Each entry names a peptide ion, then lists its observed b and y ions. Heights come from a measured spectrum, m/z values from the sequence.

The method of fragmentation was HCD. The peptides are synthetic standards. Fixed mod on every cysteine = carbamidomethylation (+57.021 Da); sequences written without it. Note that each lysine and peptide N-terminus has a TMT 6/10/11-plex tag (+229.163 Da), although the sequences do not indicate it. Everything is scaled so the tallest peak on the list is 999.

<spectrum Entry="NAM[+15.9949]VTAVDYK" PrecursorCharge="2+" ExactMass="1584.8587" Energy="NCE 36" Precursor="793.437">
<masses>344.213 376.276 415.250 539.339 562.286 654.366 661.354 753.434 762.402 824.472 833.439 925.519 932.507 1024.588 1047.534</masses>
<heights>370 250 320 999 130 250 50 230 60 190 50 180 30 90 70</heights>
<ann>"b1" "y1" "b2" "y2" "b3" "y3" "b4" "y4" "b5" "y5" "b6" "y6" "b7" "y7" "b8"</ann>
</spectrum>

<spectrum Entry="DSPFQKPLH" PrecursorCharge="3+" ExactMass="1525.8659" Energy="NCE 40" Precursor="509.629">
<masses>156.077 269.161 345.197 366.214 432.229 529.282 581.337 629.863 676.350 686.405 723.471 804.409</masses>
<heights>999 90 170 120 410 20 280 30 90 20 20 50</heights>
<ann>"y1" "y2" "b1" "y3" "b2" "b3" "b6^2" "b7^2" "b4" "b8^2" "y4" "b5"</ann>
</spectrum>

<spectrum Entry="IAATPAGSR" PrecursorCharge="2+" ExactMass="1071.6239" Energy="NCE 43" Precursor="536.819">
<masses>175.119 262.151 319.172 330.177 343.254 390.210 414.291 485.328 487.262 586.376 588.310 659.347 683.429 730.384 754.466 811.488</masses>
<heights>759 80 110 140 709 40 599 799 460 999 120 190 20 649 110 70</heights>
<ann>"y1" "y2" "y3" "y7^2" "b1" "y4" "b2" "b3" "y5" "b4" "y6" "y7" "b5" "y8" "b6" "b7"</ann>
</spectrum>